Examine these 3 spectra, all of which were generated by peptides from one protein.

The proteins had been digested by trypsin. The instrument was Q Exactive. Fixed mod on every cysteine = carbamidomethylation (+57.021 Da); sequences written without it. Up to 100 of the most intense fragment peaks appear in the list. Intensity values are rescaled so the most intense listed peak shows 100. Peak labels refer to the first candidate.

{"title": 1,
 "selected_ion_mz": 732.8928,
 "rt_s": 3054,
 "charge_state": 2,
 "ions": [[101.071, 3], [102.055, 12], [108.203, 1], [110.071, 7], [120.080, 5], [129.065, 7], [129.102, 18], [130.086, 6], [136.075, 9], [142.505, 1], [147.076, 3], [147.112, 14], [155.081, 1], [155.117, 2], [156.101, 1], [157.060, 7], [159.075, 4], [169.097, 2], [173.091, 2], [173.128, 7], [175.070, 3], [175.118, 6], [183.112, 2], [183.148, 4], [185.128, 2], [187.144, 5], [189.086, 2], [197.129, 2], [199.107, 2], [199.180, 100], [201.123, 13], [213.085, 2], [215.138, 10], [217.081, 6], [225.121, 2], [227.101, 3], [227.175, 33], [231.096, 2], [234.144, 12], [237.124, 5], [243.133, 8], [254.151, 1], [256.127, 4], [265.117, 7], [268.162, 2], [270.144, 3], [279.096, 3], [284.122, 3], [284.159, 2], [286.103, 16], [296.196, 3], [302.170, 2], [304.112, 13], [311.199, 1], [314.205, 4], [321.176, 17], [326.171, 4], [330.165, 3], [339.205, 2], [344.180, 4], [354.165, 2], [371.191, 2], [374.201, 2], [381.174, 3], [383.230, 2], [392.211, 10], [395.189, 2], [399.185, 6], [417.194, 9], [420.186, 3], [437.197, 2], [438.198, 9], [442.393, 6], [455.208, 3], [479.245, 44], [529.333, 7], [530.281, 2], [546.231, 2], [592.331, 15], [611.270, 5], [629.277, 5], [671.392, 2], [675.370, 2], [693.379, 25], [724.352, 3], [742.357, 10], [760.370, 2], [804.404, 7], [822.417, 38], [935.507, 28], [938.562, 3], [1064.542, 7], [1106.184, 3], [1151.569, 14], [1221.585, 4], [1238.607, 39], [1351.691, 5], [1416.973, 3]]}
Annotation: 147.112 y1; 234.144 y2; 321.176 y3; 392.211 y4; 479.245 y5; 592.331 y6; 693.379 y7; 822.417 y8; 935.507 y9; 1064.542 y10; 1151.569 y11; 1238.607 y12; 1351.691 y13; 227.175 b2; 314.205 b3; 530.281 b5; 129.102 y1-H2O; 130.086 y1-NH3; 374.201 y4-H2O; 675.370 y7-H2O; 804.404 y8-H2O; 1221.585 y12-NH3; 296.196 b3-H2O; 383.230 b4-H2O; 199.180 a2; 147.076 int. SS-CO; 157.060 int. SS-H2O; 159.075 int. SA; 173.128 int. LS-CO; 175.070 int. SS; 183.112 int. LS-H2O; 187.144 int. TL-CO; 189.086 int. SE-CO; 197.129 int. TL-H2O; 201.123 int. LS; 213.085 int. ET-H2O; 215.138 int. TL; 217.081 int. SE; 225.121 int. EI-H2O; 231.096 int. ET; 243.133 int. EI; 284.159 int. TLS-H2O; 286.103 int. SSE-H2O; 302.170 int. TLS; 304.112 int. SSE; 326.171 int. IET-H2O; 330.165 int. SEI; 344.180 int. IET; 417.194 int. LSSE; 102.055 imm. E
Plausible peptides:
- ILSSEIETLSASSK	99%

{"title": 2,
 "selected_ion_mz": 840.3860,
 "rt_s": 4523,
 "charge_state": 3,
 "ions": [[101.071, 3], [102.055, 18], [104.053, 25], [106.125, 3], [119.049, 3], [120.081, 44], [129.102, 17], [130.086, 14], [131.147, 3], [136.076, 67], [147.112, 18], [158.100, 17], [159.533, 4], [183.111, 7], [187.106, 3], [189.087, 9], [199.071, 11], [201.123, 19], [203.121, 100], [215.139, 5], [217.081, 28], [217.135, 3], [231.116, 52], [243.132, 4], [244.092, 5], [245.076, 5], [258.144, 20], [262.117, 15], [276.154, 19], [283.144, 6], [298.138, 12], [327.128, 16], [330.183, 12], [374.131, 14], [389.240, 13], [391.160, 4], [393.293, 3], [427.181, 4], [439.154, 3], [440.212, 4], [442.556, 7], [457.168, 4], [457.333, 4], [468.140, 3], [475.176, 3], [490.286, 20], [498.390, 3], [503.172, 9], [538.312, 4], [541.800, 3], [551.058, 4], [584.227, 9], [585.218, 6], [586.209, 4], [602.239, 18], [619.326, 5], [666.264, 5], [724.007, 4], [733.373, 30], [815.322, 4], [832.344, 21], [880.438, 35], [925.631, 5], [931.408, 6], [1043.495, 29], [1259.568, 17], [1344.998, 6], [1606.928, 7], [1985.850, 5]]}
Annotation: 147.112 y1; 276.154 y2; 389.240 y3; 490.286 y4; 619.326 y5; 733.373 y6; 880.438 y7; 1043.495 y8; 1259.568 y10; 231.116 b2; 330.183 b3; 832.344 b8; 931.408 b9; 129.102 y1-H2O; 130.086 y1-NH3; 258.144 y2-H2O; 815.322 b8-NH3; 203.121 a2; 183.111 int. VT-H2O; 187.106 int. VS; 189.087 int. TD-CO; 199.071 int. TD-H2O; 201.123 int. VT; 215.139 int. TI; 217.081 int. TD; 243.132 int. IE; 244.092 int. NE; 245.076 int. DE; 262.117 int. FN; 374.131 int. SGND; 391.160 int. FNE; 102.055 imm. E; 104.053 imm. M; 120.081 imm. F; 136.076 imm. Y
Plausible peptides:
- MVVSGNDEVTDLSEYFNETIEK	99%

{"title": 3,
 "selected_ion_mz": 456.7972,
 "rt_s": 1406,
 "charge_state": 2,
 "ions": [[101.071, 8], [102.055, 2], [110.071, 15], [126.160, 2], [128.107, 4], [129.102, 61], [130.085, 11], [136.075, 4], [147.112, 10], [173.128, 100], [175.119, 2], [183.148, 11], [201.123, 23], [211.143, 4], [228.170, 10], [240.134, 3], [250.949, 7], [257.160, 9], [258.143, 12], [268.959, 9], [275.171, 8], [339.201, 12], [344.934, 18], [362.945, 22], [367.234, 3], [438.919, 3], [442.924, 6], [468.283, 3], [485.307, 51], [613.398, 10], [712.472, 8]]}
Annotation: 147.112 y1; 275.171 y2; 485.307 y4; 613.398 y5; 712.472 y6; 201.123 b2; 129.102 y1-H2O; 130.085 y1-NH3; 257.160 y2-H2O; 258.143 y2-NH3; 468.283 y4-NH3; 173.128 a2; 183.148 int. PI-CO; 211.143 int. PI; 228.170 int. VK; 339.201 int. PIQ; 101.071 imm. Q
Plausible peptides:
- SIVKPIQK	99%

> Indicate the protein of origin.
Methyl-accepting chemotaxis protein (HMPREF9195_02195, A0AA87NPN1, Treponema medium).

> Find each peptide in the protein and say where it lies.
SIVKPIQK (317-324), MVVSGNDEVTDLSEYFNETIEK (343-364), ILSSEIETLSASSK (567-580).

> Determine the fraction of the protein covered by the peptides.
Out of 704 residues, 44; that is 6%.